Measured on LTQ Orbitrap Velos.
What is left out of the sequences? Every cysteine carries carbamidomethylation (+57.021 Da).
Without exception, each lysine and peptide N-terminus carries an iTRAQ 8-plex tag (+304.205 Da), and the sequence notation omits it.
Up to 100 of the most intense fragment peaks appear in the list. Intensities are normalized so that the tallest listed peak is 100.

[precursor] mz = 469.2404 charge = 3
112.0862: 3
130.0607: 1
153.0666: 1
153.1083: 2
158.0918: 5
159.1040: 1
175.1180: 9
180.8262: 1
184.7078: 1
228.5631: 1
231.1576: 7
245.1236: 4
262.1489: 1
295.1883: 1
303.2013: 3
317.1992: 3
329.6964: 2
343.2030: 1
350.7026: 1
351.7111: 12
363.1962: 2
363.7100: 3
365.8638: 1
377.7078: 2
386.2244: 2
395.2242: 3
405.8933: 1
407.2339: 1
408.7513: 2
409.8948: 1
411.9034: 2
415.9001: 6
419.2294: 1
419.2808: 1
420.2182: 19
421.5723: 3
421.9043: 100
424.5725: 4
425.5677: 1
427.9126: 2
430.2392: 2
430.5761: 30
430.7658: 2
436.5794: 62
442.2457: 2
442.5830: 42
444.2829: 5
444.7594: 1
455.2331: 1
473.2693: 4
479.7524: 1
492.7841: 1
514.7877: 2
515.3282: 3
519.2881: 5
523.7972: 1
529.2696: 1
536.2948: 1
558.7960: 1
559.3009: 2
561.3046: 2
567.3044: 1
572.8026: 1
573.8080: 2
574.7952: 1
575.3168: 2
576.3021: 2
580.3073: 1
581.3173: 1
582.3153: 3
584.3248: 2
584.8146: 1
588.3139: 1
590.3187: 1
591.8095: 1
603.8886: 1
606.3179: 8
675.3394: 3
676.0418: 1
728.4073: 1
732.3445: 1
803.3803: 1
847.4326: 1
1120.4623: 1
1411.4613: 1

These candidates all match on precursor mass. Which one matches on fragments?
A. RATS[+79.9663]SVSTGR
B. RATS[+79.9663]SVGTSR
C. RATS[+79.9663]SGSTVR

Candidate B: RATS[+79.9663]SVGTSR. The counts of b and y ions that match are 6 for A, 8 for B and 5 for C.

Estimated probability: 0.95
Explained peaks: {"436.5794": "prec-H3PO4(3+)", "420.2182": "y4", "351.7111": "b4-H3PO4(2+)", "175.1180": "y1", "606.3179": "y6", "231.1576": "b1(2+)", "519.2881": "y5", "158.0918": "y1-NH3", "473.2693": "b7-H3PO4(2+)", "245.1236": "y2-NH3", "112.0862": "imm. R-NH3", "395.2242": "b5-H3PO4(2+)", "675.3394": "y7-H3PO4", "515.3282": "b2-NH3", "317.1992": "b3(2+)", "363.1962": "y3", "523.7972": "b8-H3PO4(2+)", "567.3044": "b9-H3PO4(2+)", "588.3139": "y6-H2O", "847.4326": "y9-H3PO4", "262.1489": "y2", "444.7594": "b6-H3PO4(2+)"}